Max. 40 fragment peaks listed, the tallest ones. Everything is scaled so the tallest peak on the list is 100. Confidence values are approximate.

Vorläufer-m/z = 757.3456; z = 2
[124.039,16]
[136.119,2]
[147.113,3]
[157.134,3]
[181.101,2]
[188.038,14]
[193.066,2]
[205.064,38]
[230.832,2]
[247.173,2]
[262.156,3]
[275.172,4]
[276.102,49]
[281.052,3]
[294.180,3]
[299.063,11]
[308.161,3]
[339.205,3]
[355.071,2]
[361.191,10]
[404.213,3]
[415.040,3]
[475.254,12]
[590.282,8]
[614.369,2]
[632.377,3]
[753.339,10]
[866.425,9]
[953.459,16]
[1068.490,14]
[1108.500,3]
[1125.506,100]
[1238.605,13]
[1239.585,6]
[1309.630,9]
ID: GM(ox)AIGN(deam)SLYDAEGAK
Match probability: 0.99
Close rivals: none close
PTMs: oxidation on M2 and deamidation on N6; Error: +0.0 ppm; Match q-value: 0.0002; Observed mass: 1512.677 Da; Order not fixed by the main ion series: G1-M2, G13-A14
Labelled peaks:
147.113,y1
205.064,b2
275.172,y3
276.102,b3
404.213,y4
475.254,y5
590.282,y6
753.339,y7
866.425,y8
953.459,y9
1068.490,y10
1125.506,y11
1309.630,y13

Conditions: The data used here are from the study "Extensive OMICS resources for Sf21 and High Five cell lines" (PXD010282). Organisms in this study: Spodoptera frugiperda and Trichoplusia ni. Sample details: strain: High Five; material: cells; extract: tryptic peptides, high pH reversed-phase prefractionated; method: MaxQuant Andromeda peak list, HCD FTMS. The protease used was trypsin. These are deconvoluted peaks, so an ion of higher charge, the precursor included, can appear at its 1+ m/z.